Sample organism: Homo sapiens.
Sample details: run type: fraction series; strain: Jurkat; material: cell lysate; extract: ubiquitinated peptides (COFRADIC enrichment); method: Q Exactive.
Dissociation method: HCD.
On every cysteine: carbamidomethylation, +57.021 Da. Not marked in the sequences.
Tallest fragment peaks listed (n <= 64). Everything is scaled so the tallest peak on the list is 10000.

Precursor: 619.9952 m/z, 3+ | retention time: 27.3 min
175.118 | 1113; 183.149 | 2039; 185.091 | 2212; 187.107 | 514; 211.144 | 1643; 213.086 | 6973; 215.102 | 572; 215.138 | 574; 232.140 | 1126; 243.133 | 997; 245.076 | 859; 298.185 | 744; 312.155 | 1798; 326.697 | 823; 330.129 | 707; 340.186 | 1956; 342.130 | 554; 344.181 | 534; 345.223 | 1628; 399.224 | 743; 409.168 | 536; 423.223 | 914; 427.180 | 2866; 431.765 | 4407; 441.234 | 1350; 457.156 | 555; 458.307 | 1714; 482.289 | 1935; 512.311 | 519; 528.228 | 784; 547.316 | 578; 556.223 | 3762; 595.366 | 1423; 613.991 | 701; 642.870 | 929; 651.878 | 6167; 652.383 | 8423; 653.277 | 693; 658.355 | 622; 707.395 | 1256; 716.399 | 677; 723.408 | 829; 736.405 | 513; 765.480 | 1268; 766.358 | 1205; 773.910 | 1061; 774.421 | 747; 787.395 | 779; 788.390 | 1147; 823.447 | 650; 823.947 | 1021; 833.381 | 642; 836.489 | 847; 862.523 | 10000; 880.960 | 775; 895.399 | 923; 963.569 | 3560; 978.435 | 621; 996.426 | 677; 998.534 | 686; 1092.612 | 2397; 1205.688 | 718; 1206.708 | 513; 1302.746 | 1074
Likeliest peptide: PDVDEPLETPLGHILGR
Posterior probability: 0.99
Lower-ranked matches: nothing close
Modifications: none | Theoretical neutral mass: 1856.9632 Da | Mass error: +0.3 ppm | Bonds covered: 15 of 16 | Protein match: UBX domain-containing protein 1 (UBXN1, Q04323) | Location: 46-62 | Taxon: Homo sapiens | Neutral mass: 1856.964 Da
Assigned peaks:
862.523 y8
652.383 y6
213.086 b2
651.878 y12^2
431.765 y8^2
556.223 b5
963.569 y9
427.180 b4
1092.612 y10
185.091 a2
183.149 int. PL-CO
340.186 int. EPL
482.289 y9^2
312.155 b3
458.307 y4
211.144 int. PL
345.223 y3
595.366 y5
441.234 int. PLET
707.395 y13-H2O^2
766.358 b7
232.140 y2
175.118 y1
1302.746 y12
773.910 y14^2
823.947 y15^2 13C
243.133 int. LE
642.870 y12-H2O^2
895.399 b8
245.076 int. DE
326.697 y6^2
528.228 a5
880.960 y16^2
298.185 y5^2
1205.688 y11
330.129 int. DVD
613.991 p-H2O^3
653.277 b6
716.399 y13^2
823.447 y15^2
978.435 b9-H2O
215.138 int. LE-CO
215.102 int. DV
342.130 int. DEP
409.168 b4-H2O
344.181 int. LET
187.107 int. DV-CO